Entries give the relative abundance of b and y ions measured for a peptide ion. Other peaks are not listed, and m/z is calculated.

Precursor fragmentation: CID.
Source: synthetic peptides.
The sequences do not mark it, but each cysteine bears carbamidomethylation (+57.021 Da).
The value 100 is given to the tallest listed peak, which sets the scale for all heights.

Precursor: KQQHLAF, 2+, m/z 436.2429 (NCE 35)
166.086 (20%) y1;
237.123 (16%) y2;
257.161 (2%) b2;
261.643 (1%) b4++;
318.185 (19%) b5++;
350.207 (6%) y3;
353.703 (100%) b6++;
372.195 (3%) y6++;
385.219 (9%) b3;
487.266 (5%) y4;
522.278 (17%) b4;
615.325 (3%) y5;
635.362 (17%) b5;
706.399 (10%) b6;
743.383 (6%) y6

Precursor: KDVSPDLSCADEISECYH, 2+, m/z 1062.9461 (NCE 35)
319.140 (8%) y2;
343.198 (8%) b3;
430.230 (18%) b4;
479.171 (29%) y3;
527.282 (3%) b5;
608.213 (14%) y4;
642.309 (56%) b6;
659.285 (4%) b12++;
695.245 (96%) y5;
755.393 (35%) b7;
759.343 (9%) b14++;
808.329 (41%) y6;
823.864 (2%) b15++;
842.425 (25%) b8;
848.335 (39%) y14++;
891.851 (21%) y15++;
903.880 (3%) b16++;
937.372 (79%) y7;
941.385 (10%) y16++;
985.411 (7%) b17++;
998.899 (6%) y17++;
1002.456 (18%) b9;
1052.399 (23%) y8;
1073.493 (10%) b10;
1123.436 (34%) y9;
1188.520 (85%) b11;
1283.467 (52%) y10;
1317.563 (33%) b12;
1370.499 (99%) y11;
1430.647 (82%) b13;
1483.583 (83%) y12;
1517.679 (15%) b14;
1598.610 (9%) y13;
1646.721 (29%) b15;
1695.662 (100%) y14;
1782.695 (29%) y15;
1806.752 (22%) b16;
1881.763 (8%) y16;
1969.815 (52%) b17;
1996.790 (6%) y17

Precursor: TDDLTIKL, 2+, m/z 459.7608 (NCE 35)
132.102 (6%) y1;
217.082 (42%) b2;
260.197 (40%) y2;
332.109 (30%) b3;
373.281 (22%) y3;
394.213 (31%) b7++;
409.237 (2%) y7++;
445.193 (27%) b4;
474.329 (48%) y4;
546.241 (13%) b5;
587.413 (22%) y5;
659.325 (48%) b6;
702.440 (100%) y6;
787.420 (38%) b7;
817.467 (8%) y7

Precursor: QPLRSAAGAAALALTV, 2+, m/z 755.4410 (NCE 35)
219.134 (3%) y2;
332.218 (6%) y3;
339.203 (4%) b3;
403.255 (4%) y4;
426.738 (7%) b9++;
462.257 (1%) b10++;
495.304 (6%) b4;
497.775 (3%) b11++;
516.339 (8%) y5;
554.317 (21%) b12++;
582.336 (13%) b5;
586.343 (4%) y13++;
587.376 (10%) y6;
589.836 (51%) b13++;
642.885 (6%) y14++;
646.378 (48%) b14++;
653.373 (14%) b6;
658.413 (15%) y7;
691.412 (11%) y15++;
696.902 (100%) b15++;
724.410 (21%) b7;
729.451 (15%) y8;
781.432 (6%) b8;
786.472 (6%) y9;
852.469 (14%) b9;
857.509 (8%) y10;
923.506 (17%) b10;
928.546 (3%) y11;
994.543 (13%) b11;
1015.578 (4%) y12;
1107.627 (21%) b12;
1178.664 (14%) b13;
1291.748 (4%) b14

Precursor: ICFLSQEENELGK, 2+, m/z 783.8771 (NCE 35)
274.122 (19%) b2;
317.218 (9%) y3;
421.190 (40%) b3;
446.261 (6%) y4;
517.243 (1%) y9++;
534.274 (17%) b4;
560.304 (15%) y5;
621.307 (3%) b5;
647.320 (9%) y11++;
689.346 (21%) y6;
727.335 (22%) y12++;
749.365 (11%) b6;
818.389 (35%) y7;
878.408 (9%) b7;
946.448 (27%) y8;
1007.450 (7%) b8;
1033.480 (100%) y9;
1121.493 (6%) b9;
1146.564 (36%) y10;
1250.536 (13%) b10;
1293.632 (64%) y11;
1363.620 (21%) b11;
1420.641 (4%) b12